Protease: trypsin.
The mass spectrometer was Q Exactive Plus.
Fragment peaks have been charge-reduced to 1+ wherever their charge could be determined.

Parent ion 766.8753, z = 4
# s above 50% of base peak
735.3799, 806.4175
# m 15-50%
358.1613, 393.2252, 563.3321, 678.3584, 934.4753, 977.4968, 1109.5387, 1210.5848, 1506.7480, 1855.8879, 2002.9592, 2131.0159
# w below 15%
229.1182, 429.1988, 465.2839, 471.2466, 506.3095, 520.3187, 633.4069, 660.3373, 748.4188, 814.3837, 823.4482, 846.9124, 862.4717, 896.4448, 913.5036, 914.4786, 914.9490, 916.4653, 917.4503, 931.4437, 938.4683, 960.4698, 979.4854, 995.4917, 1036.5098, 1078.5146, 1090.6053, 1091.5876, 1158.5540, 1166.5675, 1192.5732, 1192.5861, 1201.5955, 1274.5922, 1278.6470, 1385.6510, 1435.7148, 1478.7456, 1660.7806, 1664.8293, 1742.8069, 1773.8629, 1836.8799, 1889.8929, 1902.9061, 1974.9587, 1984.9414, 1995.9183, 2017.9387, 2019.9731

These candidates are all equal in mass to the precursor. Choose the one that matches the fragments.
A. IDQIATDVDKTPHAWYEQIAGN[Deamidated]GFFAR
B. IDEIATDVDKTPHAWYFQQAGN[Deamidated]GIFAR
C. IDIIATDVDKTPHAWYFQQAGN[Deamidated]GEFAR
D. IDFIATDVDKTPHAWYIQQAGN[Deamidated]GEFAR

Result: B, IDEIATDVDKTPHAWYFQQAGN[Deamidated]GIFAR.

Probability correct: 99%
Assignments: y3 393.2252, y4 506.3095, y5 563.3321, y6 678.3584, y7 735.3799, y8 806.4175, y9 934.4753, b2 229.1182, b3 358.1613, b4 471.2466, b11 1201.5955, b13 1435.7148, b14 1506.7480, b15++ 846.9124, b16 1855.8879, b17 2002.9592, b18 2131.0159, y9-NH3 917.4503, y11-NH3 1192.5732, b17-H2O 1984.9414, a14 1478.7456, a17 1974.9587, internal DEIA 429.1988